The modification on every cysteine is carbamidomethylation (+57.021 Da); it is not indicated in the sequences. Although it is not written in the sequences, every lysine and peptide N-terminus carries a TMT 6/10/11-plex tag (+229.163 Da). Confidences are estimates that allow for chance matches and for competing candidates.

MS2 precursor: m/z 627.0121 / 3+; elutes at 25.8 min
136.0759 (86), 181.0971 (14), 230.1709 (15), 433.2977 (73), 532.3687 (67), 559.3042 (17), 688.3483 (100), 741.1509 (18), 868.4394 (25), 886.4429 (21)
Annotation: 433.2977 = y2 +GK, 532.3687 = y3 +V, 559.3042 = b4, 688.3483 = b5 +E, 886.4429 = b7 +PT, 868.4394 = b7-H2O, 136.0759 = imm(Y), 230.1709 = intact tag
Proposed peptides:
  SQGGEPTYNIAVGK [90%]
Modified residues: only the fixed ones
Calculated mass: 1878.0253 Da
Error: -5.7 ppm
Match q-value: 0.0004
Organism: Danio rerio
Order not fixed by the main ion series: S1-G4, P6-T7, Y8-A11, G13-K14

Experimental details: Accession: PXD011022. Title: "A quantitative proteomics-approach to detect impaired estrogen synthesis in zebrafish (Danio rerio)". The sample is from Danio rerio. Recorded for this sample: material: testis; time: 21 days exposure. The digest was prepared with trypsin. Instrument for these spectra: Q Exactive.